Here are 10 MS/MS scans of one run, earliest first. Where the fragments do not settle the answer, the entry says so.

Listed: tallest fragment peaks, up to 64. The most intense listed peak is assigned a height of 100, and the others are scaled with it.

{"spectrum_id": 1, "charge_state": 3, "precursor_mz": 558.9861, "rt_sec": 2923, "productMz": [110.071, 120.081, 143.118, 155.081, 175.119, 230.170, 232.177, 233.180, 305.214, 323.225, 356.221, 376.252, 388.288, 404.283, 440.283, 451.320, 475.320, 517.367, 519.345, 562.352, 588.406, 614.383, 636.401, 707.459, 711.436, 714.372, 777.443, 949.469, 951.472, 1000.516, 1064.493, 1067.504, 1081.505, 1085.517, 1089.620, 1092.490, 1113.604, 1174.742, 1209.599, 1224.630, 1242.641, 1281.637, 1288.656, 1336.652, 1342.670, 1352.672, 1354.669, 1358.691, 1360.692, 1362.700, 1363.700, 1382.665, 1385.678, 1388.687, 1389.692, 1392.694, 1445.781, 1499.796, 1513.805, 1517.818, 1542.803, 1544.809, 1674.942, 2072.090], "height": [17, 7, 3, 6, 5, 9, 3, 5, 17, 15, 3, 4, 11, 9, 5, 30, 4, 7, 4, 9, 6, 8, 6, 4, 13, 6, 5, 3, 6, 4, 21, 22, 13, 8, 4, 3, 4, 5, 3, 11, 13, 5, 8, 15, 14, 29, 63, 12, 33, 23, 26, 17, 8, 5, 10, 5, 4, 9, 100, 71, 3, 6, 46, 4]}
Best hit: [+304.2071]-PVFEADPYK[+304.2071] via the M+1 peak [25%] or [+304.2071]-SGIIFAGHDK[+304.2071] with a sodium ion in place of a proton (+21.982 Da); the site is not settled [10%]
Neutral mass: 1673.936 Da (M+1 peak)
Fragment annotation (top candidate):
y1 +K[+304.2071] 451.320
y2 +Y 614.383
y3 +P 711.436
y3 2+ 356.221
b4 777.443
immonium F 120.081
tag ion 305.214

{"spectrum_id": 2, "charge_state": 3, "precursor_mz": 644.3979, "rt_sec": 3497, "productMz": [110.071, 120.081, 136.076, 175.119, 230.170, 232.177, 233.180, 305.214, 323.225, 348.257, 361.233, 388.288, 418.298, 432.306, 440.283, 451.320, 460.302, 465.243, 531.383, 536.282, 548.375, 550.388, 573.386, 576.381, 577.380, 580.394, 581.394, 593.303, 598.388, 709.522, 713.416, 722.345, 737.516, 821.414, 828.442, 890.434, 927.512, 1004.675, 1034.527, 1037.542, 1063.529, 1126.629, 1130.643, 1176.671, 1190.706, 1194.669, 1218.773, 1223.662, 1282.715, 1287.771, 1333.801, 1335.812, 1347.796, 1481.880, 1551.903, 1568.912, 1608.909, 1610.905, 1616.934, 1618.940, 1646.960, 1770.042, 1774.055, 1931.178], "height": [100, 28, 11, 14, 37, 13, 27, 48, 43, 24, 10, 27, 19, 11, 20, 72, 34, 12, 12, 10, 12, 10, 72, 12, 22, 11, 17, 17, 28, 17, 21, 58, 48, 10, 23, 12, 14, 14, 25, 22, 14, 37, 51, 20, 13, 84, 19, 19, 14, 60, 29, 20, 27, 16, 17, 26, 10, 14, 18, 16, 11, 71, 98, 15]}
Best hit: [+304.2071]-K[+304.2071]PGLVDDFK[+304.2071] [99%]
Calculated mass: 1930.1709 Da; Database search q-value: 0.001; Neutral mass: 1930.172 Da
Fragment annotation:
y1 +K[+304.2071] 451.320
y2 +F 598.388
y3 +D 713.416
y4 +D 828.442
y5 +V 927.512
y8 +PGL 1194.669
b1 +[+304.2071]-K[+304.2071] 737.516
b4 +PGL 1004.675
b6 +VD 1218.773
b7 +D 1333.801
a1 709.522
precursor 1931.178
immonium F 120.081
tag ion 305.214

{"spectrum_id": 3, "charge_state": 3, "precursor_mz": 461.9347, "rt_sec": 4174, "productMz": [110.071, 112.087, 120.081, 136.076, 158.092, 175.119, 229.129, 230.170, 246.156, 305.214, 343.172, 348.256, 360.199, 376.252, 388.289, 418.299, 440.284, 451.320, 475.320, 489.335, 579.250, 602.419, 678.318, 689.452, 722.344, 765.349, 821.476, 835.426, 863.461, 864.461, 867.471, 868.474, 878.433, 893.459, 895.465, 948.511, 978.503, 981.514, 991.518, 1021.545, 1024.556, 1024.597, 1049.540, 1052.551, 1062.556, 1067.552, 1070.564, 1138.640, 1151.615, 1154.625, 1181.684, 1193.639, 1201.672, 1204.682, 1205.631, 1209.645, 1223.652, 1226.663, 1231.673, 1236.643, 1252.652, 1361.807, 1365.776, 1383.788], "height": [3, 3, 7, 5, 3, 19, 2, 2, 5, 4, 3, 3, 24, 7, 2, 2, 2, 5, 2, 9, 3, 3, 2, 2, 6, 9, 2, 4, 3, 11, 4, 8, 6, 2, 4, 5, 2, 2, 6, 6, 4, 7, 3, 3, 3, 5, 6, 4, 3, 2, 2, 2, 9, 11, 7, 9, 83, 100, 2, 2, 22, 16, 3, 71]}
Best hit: [+304.2071]-ALLSVVDNAR, carrying a sodium ion in place of a proton (+21.982 Da) at an undetermined site [90%]
Neutral mass: 1382.782 Da
Fragment annotation:
y1 +R 175.119
y2 +A 246.156
y3 +N 360.199
y8 895.465
b1 +[+304.2071]-A 376.252
b2 +L 489.335
b3 +L 602.419
b4 +S 689.452
b7 +VVD[+21.9819] 1024.597
b8 +N 1138.640
y1-NH3 158.092
y2-NH3 229.129
y3-NH3 343.172
y5-NH3 579.250
y6-NH3 678.318
y7-NH3 765.349
y8-NH3 878.433
y9-NH3 991.518
a1 348.256
precursor 1383.788
immonium R-NH3 112.087
tag ion 305.214

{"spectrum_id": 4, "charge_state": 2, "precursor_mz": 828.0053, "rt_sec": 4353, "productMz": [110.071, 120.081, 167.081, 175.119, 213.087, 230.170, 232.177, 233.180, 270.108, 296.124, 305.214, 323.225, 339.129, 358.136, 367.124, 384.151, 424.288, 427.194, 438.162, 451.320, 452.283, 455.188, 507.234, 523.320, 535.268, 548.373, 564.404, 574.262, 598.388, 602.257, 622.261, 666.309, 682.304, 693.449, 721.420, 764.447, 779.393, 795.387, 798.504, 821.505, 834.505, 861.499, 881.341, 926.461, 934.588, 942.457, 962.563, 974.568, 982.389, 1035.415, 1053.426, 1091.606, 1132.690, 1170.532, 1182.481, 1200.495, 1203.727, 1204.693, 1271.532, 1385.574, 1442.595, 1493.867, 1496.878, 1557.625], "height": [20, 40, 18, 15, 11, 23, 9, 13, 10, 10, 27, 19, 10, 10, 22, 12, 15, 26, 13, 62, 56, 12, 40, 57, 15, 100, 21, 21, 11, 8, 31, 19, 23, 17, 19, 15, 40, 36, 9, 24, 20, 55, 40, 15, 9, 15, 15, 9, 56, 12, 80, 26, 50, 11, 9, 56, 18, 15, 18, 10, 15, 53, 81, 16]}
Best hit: [+304.2071]-FAPTIQEIK[+304.2071] [99%]
Calculated mass: 1653.9951 Da; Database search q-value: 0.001; Neutral mass: 1653.996 Da
Fragment annotation:
y1 +K[+304.2071] 451.320
y2 +I 564.404
y3 +E 693.449
y4 +Q 821.505
y5 +I 934.588
y7 +PT 1132.690
y8 +A 1203.727
b1 +[+304.2071]-F 452.283
b2 +A 523.320
b4 +PT 721.420
b5 +I 834.505
b6 +Q 962.563
b7 +E 1091.606
b8 +I 1204.693
a1 424.288
immonium F 120.081
tag ion 305.214

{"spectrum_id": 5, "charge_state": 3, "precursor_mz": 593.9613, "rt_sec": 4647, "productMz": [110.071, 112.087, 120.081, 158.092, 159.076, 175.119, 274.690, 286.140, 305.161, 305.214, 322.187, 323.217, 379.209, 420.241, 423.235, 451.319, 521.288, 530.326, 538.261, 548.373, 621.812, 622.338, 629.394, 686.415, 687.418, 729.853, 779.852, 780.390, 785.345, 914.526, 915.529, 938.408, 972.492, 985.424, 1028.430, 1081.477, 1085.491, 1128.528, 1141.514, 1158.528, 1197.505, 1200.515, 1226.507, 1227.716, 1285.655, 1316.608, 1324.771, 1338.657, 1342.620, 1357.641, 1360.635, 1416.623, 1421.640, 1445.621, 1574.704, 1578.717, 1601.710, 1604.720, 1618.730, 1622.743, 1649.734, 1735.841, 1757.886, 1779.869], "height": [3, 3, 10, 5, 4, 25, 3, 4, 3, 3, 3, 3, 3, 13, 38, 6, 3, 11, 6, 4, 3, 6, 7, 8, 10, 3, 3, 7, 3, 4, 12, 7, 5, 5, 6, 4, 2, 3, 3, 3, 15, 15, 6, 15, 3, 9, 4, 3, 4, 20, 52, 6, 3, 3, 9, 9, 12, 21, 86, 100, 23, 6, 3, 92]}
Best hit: [+304.2071]-DTTINEIEDTFR + a sodium ion in place of a proton (+21.982 Da) (site open) [90%]
Neutral mass: 1778.862 Da
Fragment annotation:
y1 +R 175.119
y2 +F 322.187
y3 +T 423.235
y4 +D 538.261
y6 +IE 780.390
y11 1360.635
b1 +[+304.2071]-D 420.241
b2 +T 521.288
b3 +T 622.338
b9 1357.641
y1-NH3 158.092
y2-NH3 305.161
y8-NH3 1028.430
y9-NH3 1141.514
y11-H2O 1342.620
precursor 1779.869
immonium R-NH3 112.087
immonium F 120.081
tag ion 305.214

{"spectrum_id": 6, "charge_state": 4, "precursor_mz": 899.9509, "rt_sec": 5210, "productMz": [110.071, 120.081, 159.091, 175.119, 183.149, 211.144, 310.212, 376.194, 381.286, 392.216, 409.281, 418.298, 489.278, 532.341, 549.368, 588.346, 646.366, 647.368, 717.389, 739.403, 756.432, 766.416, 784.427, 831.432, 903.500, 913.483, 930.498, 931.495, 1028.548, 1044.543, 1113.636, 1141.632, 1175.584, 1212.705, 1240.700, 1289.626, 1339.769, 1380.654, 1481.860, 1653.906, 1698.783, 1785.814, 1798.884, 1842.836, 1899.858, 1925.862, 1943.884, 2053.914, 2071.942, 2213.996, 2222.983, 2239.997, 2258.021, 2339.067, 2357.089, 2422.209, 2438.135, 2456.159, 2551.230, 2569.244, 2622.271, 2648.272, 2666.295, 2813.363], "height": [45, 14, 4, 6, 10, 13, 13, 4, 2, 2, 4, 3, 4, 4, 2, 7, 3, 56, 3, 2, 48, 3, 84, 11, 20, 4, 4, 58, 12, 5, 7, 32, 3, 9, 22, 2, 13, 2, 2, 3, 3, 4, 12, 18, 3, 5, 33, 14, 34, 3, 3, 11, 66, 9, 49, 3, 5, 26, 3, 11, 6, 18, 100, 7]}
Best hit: unidentified
Neutral mass: 3595.774 Da

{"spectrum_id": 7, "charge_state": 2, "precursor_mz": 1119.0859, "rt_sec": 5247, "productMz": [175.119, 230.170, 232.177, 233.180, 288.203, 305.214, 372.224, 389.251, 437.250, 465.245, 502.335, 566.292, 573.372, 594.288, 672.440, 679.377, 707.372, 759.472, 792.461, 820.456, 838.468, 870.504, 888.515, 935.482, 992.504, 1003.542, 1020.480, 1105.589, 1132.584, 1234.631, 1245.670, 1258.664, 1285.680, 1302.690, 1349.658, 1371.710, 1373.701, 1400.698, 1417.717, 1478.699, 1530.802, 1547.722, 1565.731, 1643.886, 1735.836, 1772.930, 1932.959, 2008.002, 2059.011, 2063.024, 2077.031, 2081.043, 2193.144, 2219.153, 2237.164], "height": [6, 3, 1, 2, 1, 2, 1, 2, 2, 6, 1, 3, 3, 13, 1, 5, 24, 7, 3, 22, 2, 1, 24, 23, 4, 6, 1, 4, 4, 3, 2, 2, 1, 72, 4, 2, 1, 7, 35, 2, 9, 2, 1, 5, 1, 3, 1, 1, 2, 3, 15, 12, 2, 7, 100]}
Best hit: [+304.2071]-C[+57.0215]ELIN[+0.9840]GIEDESVALTLR [99%]
Calculated mass: 2236.1582 Da; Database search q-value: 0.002; Neutral mass: 2236.157 Da
Fragment annotation:
y1 +R 175.119
y2 +L 288.203
y3 +T 389.251
y4 +L 502.335
y5 +A 573.372
y6 +V 672.440
y7 +S 759.472
y8 +E 888.515
y9 +D 1003.542
y10 +E 1132.584
y11 +I 1245.670
y12 +G 1302.690
y13 +N[+0.9840] 1417.717
y14 +I 1530.802
y15 +L 1643.886
y16 +E 1772.930
b1 +[+304.2071]-C[+57.0215] 465.245
b2 +E 594.288
b3 +L 707.372
b4 +I 820.456
b5 +N[+0.9840] 935.482
b6 +G 992.504
b7 +I 1105.589
b8 +E 1234.631
b9 +D 1349.658
b10 +E 1478.699
b11 +S 1565.731
b13 +VA 1735.836
y3-NH3 372.224
y8-H2O 870.504
y13-NH3 1400.698
b11-H2O 1547.722
b15-NH3 1932.959
a1 437.250
a2 566.292
a3 679.377
a4 792.461
precursor 2237.164
tag ion 305.214

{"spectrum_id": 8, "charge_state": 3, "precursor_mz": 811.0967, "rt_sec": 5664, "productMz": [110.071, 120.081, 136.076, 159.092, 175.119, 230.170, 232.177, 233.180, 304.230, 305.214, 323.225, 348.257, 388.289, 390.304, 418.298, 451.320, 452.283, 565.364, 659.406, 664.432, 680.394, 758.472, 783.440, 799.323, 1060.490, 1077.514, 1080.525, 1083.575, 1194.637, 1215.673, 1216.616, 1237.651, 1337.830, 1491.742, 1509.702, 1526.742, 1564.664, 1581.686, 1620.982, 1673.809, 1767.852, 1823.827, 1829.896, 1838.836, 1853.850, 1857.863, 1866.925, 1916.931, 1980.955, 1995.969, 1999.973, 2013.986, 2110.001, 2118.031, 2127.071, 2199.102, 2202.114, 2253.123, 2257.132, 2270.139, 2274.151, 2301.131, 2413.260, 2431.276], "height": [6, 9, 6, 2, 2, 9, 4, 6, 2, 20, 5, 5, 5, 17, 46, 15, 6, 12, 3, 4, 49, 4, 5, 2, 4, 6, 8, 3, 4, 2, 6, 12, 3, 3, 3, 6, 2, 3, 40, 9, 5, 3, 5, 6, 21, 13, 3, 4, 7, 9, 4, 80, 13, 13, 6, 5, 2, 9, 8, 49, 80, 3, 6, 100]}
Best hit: [+304.2071]-LPSGVFSSDFQEFVNK[+304.2071] with a sodium ion in place of a proton (+21.982 Da) (unlocalised) [90%]
Neutral mass: 2430.268 Da
Fragment annotation:
y1 +K[+304.2071] 451.320
y2 +N 565.364
y3 +V 664.432
y7 1215.673
y10 +SSD[+21.9819] 1526.742
y11 +F 1673.809
y13 +GV 1829.896
y14 +S 1916.931
y15 +P 2013.986
b1 +[+304.2071]-L 418.298
b4 +PSG 659.406
b5 +V 758.472
b9 1216.616
b11 +FQ 1491.742
b13 +EF 1767.852
b14 +V 1866.925
b15 +N 1980.955
y10-NH3 1509.702
y15-H2O 1995.969
a1 390.304
precursor 2431.276
immonium F 120.081
tag ion 305.214

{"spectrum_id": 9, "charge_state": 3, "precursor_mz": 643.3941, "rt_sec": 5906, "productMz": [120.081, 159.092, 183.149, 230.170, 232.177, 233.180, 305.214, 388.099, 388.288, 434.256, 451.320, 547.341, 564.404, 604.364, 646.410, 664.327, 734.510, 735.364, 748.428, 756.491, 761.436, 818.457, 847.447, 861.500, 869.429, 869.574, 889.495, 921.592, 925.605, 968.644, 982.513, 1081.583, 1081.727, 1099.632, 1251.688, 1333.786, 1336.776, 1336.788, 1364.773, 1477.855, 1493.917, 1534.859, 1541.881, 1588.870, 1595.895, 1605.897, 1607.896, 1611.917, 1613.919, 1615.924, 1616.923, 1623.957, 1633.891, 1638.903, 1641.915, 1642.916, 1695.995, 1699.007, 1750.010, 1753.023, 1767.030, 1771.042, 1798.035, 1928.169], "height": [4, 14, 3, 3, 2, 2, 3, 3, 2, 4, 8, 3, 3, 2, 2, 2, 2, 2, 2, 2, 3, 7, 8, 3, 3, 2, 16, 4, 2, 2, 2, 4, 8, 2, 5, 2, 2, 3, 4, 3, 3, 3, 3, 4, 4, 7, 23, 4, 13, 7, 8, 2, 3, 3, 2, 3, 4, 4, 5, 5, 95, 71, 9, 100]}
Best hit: [+304.2071]-EGLQDIVIGIIK[+304.2071] plus a sodium ion in place of a proton (+21.982 Da), site not determined [40%]
Neutral mass: 1927.160 Da
Fragment annotation:
y1 +K[+304.2071] 451.320
y2 +I 564.404
y4 +GI 734.510
b1 +[+304.2071]-E 434.256
b3 +GL 604.364
b5 +QD[+21.9819] 869.429
b6 +I 982.513
b7 +V 1081.583
b9 +IG 1251.688
b10 +I 1364.773
b11 +I 1477.855
a10 1336.776
precursor 1928.169
tag ion 305.214

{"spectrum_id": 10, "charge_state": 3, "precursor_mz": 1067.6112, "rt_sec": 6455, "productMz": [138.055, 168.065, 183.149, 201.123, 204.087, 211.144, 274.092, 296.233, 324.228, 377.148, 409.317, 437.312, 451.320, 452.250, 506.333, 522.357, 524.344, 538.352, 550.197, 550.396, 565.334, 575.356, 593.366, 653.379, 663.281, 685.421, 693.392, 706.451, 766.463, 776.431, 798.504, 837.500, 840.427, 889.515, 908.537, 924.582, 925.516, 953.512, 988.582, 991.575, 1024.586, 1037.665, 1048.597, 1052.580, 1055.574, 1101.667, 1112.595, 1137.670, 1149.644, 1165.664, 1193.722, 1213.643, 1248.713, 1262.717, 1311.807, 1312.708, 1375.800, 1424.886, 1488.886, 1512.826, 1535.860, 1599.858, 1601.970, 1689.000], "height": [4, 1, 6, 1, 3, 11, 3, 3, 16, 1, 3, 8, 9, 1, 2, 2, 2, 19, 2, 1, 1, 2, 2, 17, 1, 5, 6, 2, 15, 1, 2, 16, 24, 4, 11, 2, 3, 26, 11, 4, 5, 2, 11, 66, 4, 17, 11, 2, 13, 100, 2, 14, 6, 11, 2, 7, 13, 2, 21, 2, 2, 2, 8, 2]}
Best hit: [+304.2071]-M[+31.9898]LQMLVLPLIISSLVTGM[+15.9949]AALDSK[+304.2071] [50%] or [+304.2071]-MLQM[+31.9898]LVLPLIISSLVTGM[+15.9949]AALDSK[+304.2071] [35%]
Neutral mass: 3199.812 Da
Fragment annotation (top candidate):
y1 +K[+304.2071] 451.320
y2 +S 538.352
y3 +D 653.379
y4 +L 766.463
y5 +A 837.500
y6 +A 908.537
y7 +M[+15.9949] 1055.574
y8 +G 1112.595
y9 +T 1213.643
y10 +V 1312.708
y12 +SL 1512.826
y13 +S 1599.858
b4 840.427
b5 +L 953.512
b6 +V 1052.580
b7 +L 1165.664
b8 +P 1262.717
b9 +L 1375.800
b10 +I 1488.886
b11 +I 1601.970
b12 +S 1689.000
y7-CH4SO 991.575
y8-CH4SO 1048.597
y9-CH4SO 1149.644
y10-CH4SO 1248.713
y13-CH4SO 1535.860
a5 925.516
a6 1024.586
a7 1137.670
int. LP-CO 183.149
int. IS 201.123
int. LP 211.144
int. LPL 324.228
int. TGM[+15.9949]A 377.148
int. LPLI 437.312
int. PLIIS 524.344

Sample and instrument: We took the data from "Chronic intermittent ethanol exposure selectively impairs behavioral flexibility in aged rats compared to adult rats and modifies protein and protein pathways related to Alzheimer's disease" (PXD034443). Species sampled: Rattus norvegicus. Conditions of this sample: material: hippocampus; time: aged (70 weeks old at start); tmt mix: ethanol gavage and water gavage rats; fraction: 11. The protein sample was treated with trypsin for digestion. Instrument | Q Exactive HF.